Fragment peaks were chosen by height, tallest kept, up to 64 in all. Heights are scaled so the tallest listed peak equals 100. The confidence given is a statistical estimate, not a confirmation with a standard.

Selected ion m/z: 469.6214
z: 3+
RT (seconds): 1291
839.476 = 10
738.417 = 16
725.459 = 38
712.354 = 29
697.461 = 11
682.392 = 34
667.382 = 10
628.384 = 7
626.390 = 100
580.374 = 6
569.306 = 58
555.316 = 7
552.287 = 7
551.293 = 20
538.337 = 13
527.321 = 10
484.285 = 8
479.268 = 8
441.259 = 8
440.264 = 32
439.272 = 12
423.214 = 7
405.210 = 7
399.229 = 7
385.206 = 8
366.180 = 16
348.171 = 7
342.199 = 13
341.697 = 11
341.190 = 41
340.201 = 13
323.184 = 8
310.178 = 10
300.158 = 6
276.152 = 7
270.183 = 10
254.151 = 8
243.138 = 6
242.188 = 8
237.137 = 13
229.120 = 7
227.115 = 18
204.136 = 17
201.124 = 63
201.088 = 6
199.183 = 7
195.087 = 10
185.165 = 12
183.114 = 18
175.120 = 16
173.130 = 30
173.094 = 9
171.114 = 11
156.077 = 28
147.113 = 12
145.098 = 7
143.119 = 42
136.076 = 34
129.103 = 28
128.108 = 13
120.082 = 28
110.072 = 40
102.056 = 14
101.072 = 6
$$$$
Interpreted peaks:
mz,ion
626.390,b6
569.306,y5
110.072,immonium H
725.459,b7
682.392,y6
440.264,y4
129.103,y1-H2O
551.293,y5-H2O
204.136,y2
366.180,int. EVH
102.056,immonium E
147.113,y1
341.697,y6++
697.461,a7
270.183,int. VLG
323.184,y3-H2O
242.188,b2
276.152,y5-H2O++
348.171,int. EVH-H2O
Ranked matches:
* VK(me)VLGDVIEVHGK	probable
Elemental formula: C64H111N17O18
Theoretical neutral mass: 1405.8293 Da
Precursor error: +9.3 ppm
Bonds covered: 7 of 12
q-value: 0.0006
Taxon: Homo sapiens
Neutral mass: 1405.842 Da
Stretches of unproven order: V1-K2, V3-D6, V10-H11

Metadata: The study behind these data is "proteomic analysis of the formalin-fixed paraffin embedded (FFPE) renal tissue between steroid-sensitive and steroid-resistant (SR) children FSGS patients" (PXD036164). Organism of origin: Homo sapiens. For digestion, trypsin was used. The spectra come from Q Exactive HF, and fragmentation was by HCD.